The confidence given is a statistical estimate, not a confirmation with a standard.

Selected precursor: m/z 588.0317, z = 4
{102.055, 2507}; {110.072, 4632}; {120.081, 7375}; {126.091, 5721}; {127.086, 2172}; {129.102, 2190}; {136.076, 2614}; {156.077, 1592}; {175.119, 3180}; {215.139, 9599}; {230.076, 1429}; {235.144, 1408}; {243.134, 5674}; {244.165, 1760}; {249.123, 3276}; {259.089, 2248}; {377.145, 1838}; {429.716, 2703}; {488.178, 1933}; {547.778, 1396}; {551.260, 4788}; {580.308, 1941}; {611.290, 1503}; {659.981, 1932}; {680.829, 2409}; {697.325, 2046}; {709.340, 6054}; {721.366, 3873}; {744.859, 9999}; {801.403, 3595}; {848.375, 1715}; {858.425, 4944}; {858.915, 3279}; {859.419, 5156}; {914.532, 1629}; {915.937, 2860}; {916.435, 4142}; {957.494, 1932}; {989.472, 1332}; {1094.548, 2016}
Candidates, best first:
1. IEEFNDLAGHEHVHK(+42.01)GMTSR (99%)
Calculated monoisotopic mass: 2348.0968 Da
Mass error: +0.4 ppm
Explained intensity: 78%
Bonds covered: 14 of 19
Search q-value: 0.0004
Organism: Streptomyces coelicolor
Measured neutral mass: 2348.098 Da
Assignments: 102.055 -> imm E; 110.072 -> imm H; 120.081 -> imm F; 126.091 -> imm K(ac)-NH3; 175.119 -> y1; 215.139 -> a2; 230.076 -> int. ND; 243.134 -> b2; 377.145 -> int. FND; 429.716 -> y7(2+); 547.778 -> y9(2+); 551.260 -> y5; 659.981 -> y17(3+); 680.829 -> y11(2+); 709.340 -> y12(2+); 721.366 -> y6; 744.859 -> y13(2+); 801.403 -> y14(2+); 858.425 -> y7; 858.915 -> y15(2+); 859.419 -> y15(2+) isotope; 915.937 -> y16(2+); 916.435 -> y16(2+) isotope; 957.494 -> y8; 1094.548 -> y9

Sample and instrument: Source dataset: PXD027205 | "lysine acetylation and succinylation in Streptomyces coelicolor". Taxon: Streptomyces coelicolor. The study maps lysine acetylation and succinylation in Streptomyces coelicolor and tests how deleting the sirtuin-type deacylases CobB1 and CobB2 changes them. Wild type was profiled for the acetylome, and wild type, ∆SccobB1 and ∆SccobB2 were quantified in three biological replicates after antibody enrichment of acetylated or succinylated peptides. Experimental condition: strain: M145; material: mycelium cells; medium: TSB with 50 mM glucose; time: log phase, 2 days. The peptides result from digestion with trypsin. Recorded with HCD fragmentation (instrument: Q Exactive HF-X).